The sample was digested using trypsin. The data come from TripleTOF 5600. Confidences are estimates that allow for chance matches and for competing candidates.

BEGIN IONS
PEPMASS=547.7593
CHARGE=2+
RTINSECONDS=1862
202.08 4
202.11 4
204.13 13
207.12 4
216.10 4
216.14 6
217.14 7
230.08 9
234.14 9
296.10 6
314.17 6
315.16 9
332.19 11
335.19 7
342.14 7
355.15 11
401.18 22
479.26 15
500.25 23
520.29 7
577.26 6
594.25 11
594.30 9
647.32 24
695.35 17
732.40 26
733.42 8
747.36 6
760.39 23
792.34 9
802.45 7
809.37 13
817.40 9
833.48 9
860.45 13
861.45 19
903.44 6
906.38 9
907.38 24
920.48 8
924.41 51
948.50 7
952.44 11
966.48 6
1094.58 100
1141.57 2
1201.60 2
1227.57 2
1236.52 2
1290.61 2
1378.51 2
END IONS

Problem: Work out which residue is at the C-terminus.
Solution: It is lysine (K).

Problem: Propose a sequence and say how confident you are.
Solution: GLDNTDFQGK (0.99)

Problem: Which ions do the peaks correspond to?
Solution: 204.13 y2, 332.19 y3, 479.26 y4, 594.30 y5, 695.35 y6, 809.37 y7, 924.41 y8, 315.16 y3-NH3, 577.26 y5-NH3, 792.34 y7-NH3, 907.38 y8-NH3

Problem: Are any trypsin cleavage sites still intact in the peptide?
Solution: Missed sites: 0.

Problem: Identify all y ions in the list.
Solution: y2, y3, y4, y5, y6, y7 and y8.

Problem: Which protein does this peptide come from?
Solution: RRM domain-containing protein (GSONMT00038674001, A0A060X344), residues 167 to 176 (shared; other genes: 1).

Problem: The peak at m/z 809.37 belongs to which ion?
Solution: For m/z 809.37, the assignment is y7: the last 7 residues (NTDFQGK), charge 1+.